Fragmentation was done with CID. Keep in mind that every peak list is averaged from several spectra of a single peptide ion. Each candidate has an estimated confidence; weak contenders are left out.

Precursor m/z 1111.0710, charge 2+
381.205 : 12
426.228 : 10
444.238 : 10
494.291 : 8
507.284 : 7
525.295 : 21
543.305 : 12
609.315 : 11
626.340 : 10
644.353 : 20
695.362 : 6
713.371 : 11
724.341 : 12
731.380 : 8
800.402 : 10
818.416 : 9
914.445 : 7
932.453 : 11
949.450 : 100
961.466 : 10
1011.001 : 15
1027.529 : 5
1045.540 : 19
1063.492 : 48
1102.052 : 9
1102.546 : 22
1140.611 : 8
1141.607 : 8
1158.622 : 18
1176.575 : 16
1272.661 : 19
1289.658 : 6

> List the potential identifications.
SIVGSVTSSNLLNPQDDLSFK (very strong, 99%)

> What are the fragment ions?
* 949.450 = y8
* 1063.492 = y9
* 1102.546 = precursor-17^2
* 525.295 = b6-18
* 644.353 = b7
* 1045.540 = b11
* 1272.661 = b13
* 1158.622 = b12
* 1176.575 = y10
* 1011.001 = y19^2
* 724.341 = y6
* 381.205 = y3
* 543.305 = b6
* 932.453 = b10
* 713.371 = b8-18
* 609.315 = y5
* 626.340 = b7-18
* 961.466 = y18^2
* 426.228 = b5-18
* 800.402 = b9-18
* 444.238 = b5
* 1102.052 = precursor-18^2
* 818.416 = b9
* 731.380 = b8
* 494.291 = y4
* 1141.607 = b12-18 13C
* 1140.611 = b12-18
* 914.445 = b10-18
* 1289.658 = y11
* 1027.529 = b11-18

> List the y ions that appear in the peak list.
y3, y4, y5, y6, y8, y9, y10, y11, y18 and y19.

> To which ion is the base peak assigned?
At m/z 949.450: y8, corresponding to the last 8 residues (PQDDLSFK), charge 1+.

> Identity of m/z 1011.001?
The peak at m/z 1011.001 is assigned to y19^2, which represents the last 19 residues (VGSVTSSNLLNPQDDLSFK), charge 2+.

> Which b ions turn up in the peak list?
b5, b6, b7, b8, b9, b10, b11, b12 and b13.